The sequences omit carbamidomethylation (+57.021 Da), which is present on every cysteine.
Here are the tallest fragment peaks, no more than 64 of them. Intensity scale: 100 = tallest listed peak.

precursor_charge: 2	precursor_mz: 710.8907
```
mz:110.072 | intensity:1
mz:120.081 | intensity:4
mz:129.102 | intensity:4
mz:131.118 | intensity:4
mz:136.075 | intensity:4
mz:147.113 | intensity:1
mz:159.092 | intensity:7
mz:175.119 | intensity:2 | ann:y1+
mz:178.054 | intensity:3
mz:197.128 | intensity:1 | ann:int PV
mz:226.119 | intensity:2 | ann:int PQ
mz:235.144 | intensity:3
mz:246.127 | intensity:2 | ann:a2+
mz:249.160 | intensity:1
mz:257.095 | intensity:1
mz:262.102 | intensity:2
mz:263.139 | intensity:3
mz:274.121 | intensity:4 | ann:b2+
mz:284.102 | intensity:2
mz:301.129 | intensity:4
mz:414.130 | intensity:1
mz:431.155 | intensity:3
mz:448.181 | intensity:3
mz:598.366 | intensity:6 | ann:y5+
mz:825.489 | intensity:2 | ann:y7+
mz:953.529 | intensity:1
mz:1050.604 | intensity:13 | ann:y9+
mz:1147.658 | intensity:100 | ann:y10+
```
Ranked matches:
  LCPPQNLPVINR - highly likely
Mass error: +0.8 ppm
Matched intensity: 71%
Protein match: Mitochondrial-processing peptidase subunit alpha (NEMVEDRAFT_v1g11103, A7SBN5)
Location: 196-207
Protein's organism: Nematostella vectensis

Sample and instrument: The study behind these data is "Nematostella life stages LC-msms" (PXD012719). The biological material was derived from Nematostella vectensis. Digestion enzyme: trypsin. Acquisition instrument: Q Exactive. Fragments with a clear isotope pattern were recalculated as singly charged ions.